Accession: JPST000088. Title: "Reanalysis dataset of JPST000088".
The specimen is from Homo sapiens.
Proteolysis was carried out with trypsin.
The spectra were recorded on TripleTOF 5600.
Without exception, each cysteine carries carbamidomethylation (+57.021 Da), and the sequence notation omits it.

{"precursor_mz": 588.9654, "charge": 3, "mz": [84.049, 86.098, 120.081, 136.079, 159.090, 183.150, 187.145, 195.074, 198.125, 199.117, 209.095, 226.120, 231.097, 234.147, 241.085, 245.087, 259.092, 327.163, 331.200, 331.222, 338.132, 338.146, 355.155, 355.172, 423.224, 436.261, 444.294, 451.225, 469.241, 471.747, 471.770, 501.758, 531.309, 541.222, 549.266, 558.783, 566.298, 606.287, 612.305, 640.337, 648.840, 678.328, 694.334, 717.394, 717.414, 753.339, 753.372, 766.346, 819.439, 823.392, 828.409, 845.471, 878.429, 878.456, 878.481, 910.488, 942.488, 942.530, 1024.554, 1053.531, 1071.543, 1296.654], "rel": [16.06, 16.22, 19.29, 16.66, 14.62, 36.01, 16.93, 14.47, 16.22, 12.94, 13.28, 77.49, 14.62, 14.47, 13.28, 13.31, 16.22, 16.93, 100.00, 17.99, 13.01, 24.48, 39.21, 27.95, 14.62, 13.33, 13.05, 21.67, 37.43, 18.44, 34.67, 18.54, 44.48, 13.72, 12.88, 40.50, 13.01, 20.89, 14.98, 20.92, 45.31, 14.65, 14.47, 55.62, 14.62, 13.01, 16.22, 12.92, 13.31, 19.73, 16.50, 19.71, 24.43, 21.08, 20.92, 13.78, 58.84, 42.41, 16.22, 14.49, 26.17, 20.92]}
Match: EEPIPQEPQWSLPSK, firm, 99%
Calculated mass: 1763.8730 Da
Explained intensity: 40%
Bonds covered: 9 of 14
Taxon: Homo sapiens
Observed mass: 1763.874 Da
Order not fixed by the main ion series: P3-I4, P5-Q6, S11-L12, S14-K15
Fragment annotation: 86.098 L/I immonium, 159.090 W immonium, 231.097 a_2, 234.147 y_2, 241.085 b_2-H2O, 259.092 b_2, 331.200 y_3, 338.132 b_3-H2O, 423.224 y_7(2+), 451.225 b_4-H2O, 471.747 y_8(2+), 531.309 y_5, 648.840 y_11(2+), 694.334 b_6, 717.394 y_6, 766.346 internal-PQEPQW, 823.392 b_7, 828.409 y_7-NH3, 942.488 y_8, 1053.531 y_9-H2O, 1071.543 y_9, 1296.654 y_11